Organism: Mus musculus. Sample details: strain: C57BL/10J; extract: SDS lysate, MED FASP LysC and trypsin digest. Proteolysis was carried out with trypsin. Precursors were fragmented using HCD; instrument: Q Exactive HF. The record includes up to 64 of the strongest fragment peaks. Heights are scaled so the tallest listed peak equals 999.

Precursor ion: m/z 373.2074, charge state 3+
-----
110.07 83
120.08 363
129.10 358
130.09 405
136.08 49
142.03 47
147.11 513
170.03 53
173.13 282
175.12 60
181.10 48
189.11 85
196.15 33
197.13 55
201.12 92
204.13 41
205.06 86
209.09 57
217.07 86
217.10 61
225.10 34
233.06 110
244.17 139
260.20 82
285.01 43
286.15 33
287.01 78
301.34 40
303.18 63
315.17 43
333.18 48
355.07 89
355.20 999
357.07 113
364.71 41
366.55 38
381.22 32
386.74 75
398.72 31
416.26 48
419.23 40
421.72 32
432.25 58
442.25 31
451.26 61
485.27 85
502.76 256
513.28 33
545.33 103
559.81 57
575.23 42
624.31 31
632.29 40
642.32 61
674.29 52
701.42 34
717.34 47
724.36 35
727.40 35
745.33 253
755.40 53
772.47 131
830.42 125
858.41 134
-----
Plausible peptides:
* ICEADRVAIK (confident, 99%)
Chemical formula: C47H84N14O15S
Mass error: +3.8 ppm
Explained intensity: 33%
Cleavages seen: 6 of 9
Taxon: Mus musculus
Fragment annotation:
mz,ion
129.10,y1-H2O
130.09,y1-NH3
147.11,y1
189.11,a2
260.20,y2
386.74,y7++
451.26,y8++
502.76,y9++
701.42,y6
772.47,y7
830.42,a8
858.41,b8